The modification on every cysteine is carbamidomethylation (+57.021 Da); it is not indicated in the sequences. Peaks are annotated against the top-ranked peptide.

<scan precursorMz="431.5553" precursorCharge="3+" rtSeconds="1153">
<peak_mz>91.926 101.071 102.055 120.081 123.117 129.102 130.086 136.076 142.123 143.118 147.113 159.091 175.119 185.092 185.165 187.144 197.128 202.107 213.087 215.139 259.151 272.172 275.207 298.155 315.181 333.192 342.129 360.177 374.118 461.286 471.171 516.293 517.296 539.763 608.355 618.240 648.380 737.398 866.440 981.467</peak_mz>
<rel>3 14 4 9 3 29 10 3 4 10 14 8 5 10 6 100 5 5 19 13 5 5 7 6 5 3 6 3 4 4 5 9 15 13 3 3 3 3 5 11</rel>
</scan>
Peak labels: 147.113 -> y1 | 275.207 -> y2 | 461.286 -> y3 | 608.355 -> y4 | 737.398 -> y5 | 866.440 -> y6 | 981.467 -> y7 | 539.763 -> y8(2+) | 360.177 -> y8(3+) | 215.139 -> b2 | 129.102 -> y1-H2O | 130.086 -> y1-NH3 | 197.128 -> b2-H2O | 187.144 -> a2 | 185.092 -> internal-PD-CO | 213.087 -> internal-PD | 315.181 -> internal-WK | 342.129 -> internal-PDE | 374.118 -> internal-DEE | 471.171 -> internal-PDEE | 618.240 -> internal-PDEEF | 102.055 -> imm. E | 120.081 -> imm. F | 159.091 -> imm. W
Possible identities:
#1 TLPDEEFWKK 99%
Precursor error: -0.6 ppm
Share of listed intensity explained: 75%
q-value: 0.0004

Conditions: Conditions of this sample: organism: SEM1b microbial consortium (Ruminiclostridium thermocellum, Coprothermobacter proteolyticus, Methanothermobacter thermautotrophicus and others); material: cells from culture; medium: spruce cellulose medium; time: 13 h. The proteins had been digested by trypsin. Note that the data were acquired on Q Exactive with HCD fragmentation.